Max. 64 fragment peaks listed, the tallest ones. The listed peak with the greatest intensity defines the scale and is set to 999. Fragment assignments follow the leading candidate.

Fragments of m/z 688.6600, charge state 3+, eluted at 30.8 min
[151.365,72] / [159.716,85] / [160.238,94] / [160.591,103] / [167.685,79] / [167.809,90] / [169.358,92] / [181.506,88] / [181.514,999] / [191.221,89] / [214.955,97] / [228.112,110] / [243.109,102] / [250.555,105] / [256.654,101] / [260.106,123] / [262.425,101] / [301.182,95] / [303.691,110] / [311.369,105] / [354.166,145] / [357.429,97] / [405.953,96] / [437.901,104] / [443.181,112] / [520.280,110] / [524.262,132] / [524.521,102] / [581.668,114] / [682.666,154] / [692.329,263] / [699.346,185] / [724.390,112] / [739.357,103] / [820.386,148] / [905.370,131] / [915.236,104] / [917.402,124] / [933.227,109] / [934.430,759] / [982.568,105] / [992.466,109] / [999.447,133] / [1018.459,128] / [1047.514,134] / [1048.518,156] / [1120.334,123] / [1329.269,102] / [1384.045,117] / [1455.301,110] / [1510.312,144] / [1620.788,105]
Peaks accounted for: b3-H2O (354.166), y4 (520.280), y9++ (524.262), y6 (692.329), y7 (820.386), y8-NH3 (917.402), y8 (934.430), b9-H2O (999.447), y9 (1047.514), y9 M+1 (1048.518)
Top candidate: EELMQGDTILNQGDMLEK
Reliability: very likely, 90%
Mods: none | Chemical formula: C85H142N22O33S2 | Calculated mass: 2062.9551 Da | Matched intensity: 28% | Backbone bonds with an ion: 5 of 17 | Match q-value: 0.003 | Source protein: cGMP-dependent protein kinase (CPKG1, Q695H0) | Neutral mass: 2062.958 Da | Residues the ladder does not order: E1-I9, G13-D14, M15-K18

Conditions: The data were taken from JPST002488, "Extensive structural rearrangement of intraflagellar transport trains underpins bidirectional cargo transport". organism=Chlamydomonas reinhardtii. Experimental condition: strain: CC-4422 (dhc1b-3, mt+); genotype: dhc1b-3 temperature-sensitive dynein-2 heavy chain mutant; material: cilia; treatment: 34 °C for 10 hours, in situ DSSO cross-linking; medium: Tris-acetate-phosphate (TAP); extract: DSSO cross-linked peptides, size exclusion chromatography fraction; fraction: SEC A2. The protease here was trypsin. Mass spectrometer used: Orbitrap Eclipse.